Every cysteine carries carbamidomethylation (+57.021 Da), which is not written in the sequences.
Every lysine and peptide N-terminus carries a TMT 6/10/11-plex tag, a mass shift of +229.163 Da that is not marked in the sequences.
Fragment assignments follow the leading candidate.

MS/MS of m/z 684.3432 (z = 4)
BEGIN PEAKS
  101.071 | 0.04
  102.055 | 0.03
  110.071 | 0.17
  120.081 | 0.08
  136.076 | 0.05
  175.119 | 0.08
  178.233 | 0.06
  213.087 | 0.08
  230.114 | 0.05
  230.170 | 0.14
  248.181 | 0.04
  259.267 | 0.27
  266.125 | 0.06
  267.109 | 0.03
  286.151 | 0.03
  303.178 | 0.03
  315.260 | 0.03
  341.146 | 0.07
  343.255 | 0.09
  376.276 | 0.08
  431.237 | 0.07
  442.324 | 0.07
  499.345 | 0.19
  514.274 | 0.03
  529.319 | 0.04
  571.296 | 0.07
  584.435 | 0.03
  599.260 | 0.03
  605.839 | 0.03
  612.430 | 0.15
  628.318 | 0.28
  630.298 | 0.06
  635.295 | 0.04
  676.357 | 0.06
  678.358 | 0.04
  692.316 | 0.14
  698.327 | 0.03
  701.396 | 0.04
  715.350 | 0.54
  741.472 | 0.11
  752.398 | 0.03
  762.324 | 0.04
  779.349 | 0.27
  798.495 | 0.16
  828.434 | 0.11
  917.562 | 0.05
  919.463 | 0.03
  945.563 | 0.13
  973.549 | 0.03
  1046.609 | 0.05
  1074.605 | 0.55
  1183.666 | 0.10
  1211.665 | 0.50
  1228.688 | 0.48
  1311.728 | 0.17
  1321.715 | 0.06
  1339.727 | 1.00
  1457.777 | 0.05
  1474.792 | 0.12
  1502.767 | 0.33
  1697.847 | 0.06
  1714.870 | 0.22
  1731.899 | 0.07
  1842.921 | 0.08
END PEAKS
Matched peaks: 175.119 y_1; 303.178 y_2; 431.237 y_3; 635.295 y_5; 692.316 y_6; 779.349 y_7; 698.327 y_12^2; 343.255 b_1; 442.324 b_2; 499.345 b_3; 612.430 b_4; 741.472 b_5; 798.495 b_6; 945.563 b_7; 1074.605 b_8; 1211.665 b_9; 1339.727 b_10; 1714.870 b_13; 1842.921 b_14; 286.151 y_2-NH3; 514.274 y_4-CH4SO; 571.296 y_5-CH4SO; 628.318 y_6-CH4SO; 715.350 y_7-CH4SO; 762.324 y_7-NH3; 828.434 y_8-CH4SO; 1321.715 b_10-H2O; 1697.847 b_13-NH3; 315.260 a_1; 584.435 a_4; 917.562 a_7; 1046.609 a_8; 1183.666 a_9; 1311.728 a_10; 213.087 PD internal; 266.125 HQ internal; 267.109 EH internal; 341.146 PDQ internal; 101.071 imm Q; 102.055 imm E; 110.071 imm H; 120.081 imm F; 136.076 imm Y; 230.170 tag ion
Possible peptides: {"LVGLEGFEHQYPDQLSGGM[Oxidation]QQR": "99%"}
Elemental formula: C116[13C]4H185N32[15N]O38S
Monoisotopic mass: 2733.3384 Da
Explained intensity: 77%
From protein: Glycine betaine transport ATP-binding protein OpuAA (opuAA, P46920)
Location: 156-177
Measured neutral mass: 2733.344 Da
Order not fixed by the main ion series: Y11-D13, G18-M19

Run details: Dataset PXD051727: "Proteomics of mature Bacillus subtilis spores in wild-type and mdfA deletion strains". The sample was taken from Bacillus subtilis PY79. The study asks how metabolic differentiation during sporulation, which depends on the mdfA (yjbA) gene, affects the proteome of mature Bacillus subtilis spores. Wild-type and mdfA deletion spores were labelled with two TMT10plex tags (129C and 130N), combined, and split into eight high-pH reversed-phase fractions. Conditions of this sample: strain: PY79; material: mature spores; extract: high pH reversed-phase peptide fraction; fraction: 4. The peptides result from digestion with trypsin. Mass spectrometer: Orbitrap Fusion.